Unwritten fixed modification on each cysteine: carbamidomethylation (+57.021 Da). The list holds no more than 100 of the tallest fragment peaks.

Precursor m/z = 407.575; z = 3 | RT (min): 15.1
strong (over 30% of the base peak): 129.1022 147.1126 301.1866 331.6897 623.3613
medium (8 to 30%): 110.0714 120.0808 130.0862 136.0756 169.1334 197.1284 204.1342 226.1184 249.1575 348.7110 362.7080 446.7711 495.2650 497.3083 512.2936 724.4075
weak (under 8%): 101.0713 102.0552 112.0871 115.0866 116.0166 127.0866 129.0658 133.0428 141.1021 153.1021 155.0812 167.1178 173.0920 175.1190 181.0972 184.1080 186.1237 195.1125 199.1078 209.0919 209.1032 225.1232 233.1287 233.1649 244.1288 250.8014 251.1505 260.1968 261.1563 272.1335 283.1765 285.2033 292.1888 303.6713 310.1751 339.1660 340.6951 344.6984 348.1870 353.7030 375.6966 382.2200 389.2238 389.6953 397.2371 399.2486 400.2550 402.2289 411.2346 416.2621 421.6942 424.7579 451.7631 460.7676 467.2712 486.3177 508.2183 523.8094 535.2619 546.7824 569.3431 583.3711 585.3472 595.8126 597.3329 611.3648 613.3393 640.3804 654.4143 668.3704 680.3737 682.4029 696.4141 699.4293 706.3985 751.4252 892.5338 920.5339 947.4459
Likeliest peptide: (pyro)-QINRKTPVPGK
Chance of being right: 99%
Molecular formula: C54H93N17O15; Bond coverage: 9 of 10; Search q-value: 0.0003; Precursor neutral mass: 1219.703 Da; Stretches of unproven order: Q1-I2
Peak assignments: 147.1126 y1 | 204.1342 y2 | 301.1866 y3 | 400.2550 y4 | 497.3083 y5 | 249.1575 y5²⁺ | 225.1232 b2 | 339.1660 b3 | 495.2650 b4 | 623.3613 b5 | 724.4075 b6 | 362.7080 b6²⁺ | 411.2346 b7²⁺ | 920.5339 b8 | 460.7676 b8²⁺ | 129.1022 y1-H2O | 130.0862 y1-NH3 | 186.1237 y2-H2O | 283.1765 y3-H2O | 303.6713 b5-NH3²⁺ | 706.3985 b6-H2O | 353.7030 b6-H2O²⁺ | 402.2289 b7-H2O²⁺ | 451.7631 b8-H2O²⁺ | 197.1284 a2 | 467.2712 a4 | 696.4141 a6 | 892.5338 a8 | 127.0866 internal PG-CO | 155.0812 internal PG | 181.0972 internal TP-H2O | 199.1078 internal TP | 285.2033 internal RK | 399.2486 internal NRK | 101.0713 imm Q | 112.0871 imm R-NH3

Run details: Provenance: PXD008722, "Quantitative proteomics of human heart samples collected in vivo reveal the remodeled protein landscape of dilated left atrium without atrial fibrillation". Taxon: Homo sapiens. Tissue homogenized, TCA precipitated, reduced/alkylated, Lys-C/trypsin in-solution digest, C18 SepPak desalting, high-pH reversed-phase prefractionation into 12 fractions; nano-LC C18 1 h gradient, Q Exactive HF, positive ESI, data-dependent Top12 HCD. Sample conditions: material: right atrium biopsy; clinical group: mitral valve regurgitation; fraction: 11. The proteins had been digested by trypsin. Precursors were fragmented using HCD.